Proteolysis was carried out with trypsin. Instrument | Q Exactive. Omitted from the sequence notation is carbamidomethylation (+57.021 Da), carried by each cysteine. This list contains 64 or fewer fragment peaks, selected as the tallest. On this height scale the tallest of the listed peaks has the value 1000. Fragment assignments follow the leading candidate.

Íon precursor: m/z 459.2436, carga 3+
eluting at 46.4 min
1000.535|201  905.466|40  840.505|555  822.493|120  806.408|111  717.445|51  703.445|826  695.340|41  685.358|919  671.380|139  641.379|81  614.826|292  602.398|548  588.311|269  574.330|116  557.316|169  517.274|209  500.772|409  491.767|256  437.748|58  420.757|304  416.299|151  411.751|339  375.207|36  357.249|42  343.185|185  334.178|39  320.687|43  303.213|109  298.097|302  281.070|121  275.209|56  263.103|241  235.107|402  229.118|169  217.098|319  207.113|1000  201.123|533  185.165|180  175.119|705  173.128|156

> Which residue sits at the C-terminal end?
R, arginine.

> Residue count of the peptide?
Its length is 11 residues.

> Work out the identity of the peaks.
ion	m/z
y_1	175.119
internal-DI-CO	201.123
internal-DI	229.118
a_2	235.107
b_2	263.103
internal-CH	298.097
y_2	303.213
y_7-H2O++	411.751
y_3	416.299
y_7++	420.757
y_8-H2O++	491.767
y_8++	500.772
y_9++	557.316
y_5	602.398
y_10++	614.826
y_6	703.445
y_7-H2O	822.493
y_7	840.505
y_8	1000.535

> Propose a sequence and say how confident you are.
FDICHTSVLKR
Chance of being right: 99%

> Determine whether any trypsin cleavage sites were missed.
1 skipped, after K10.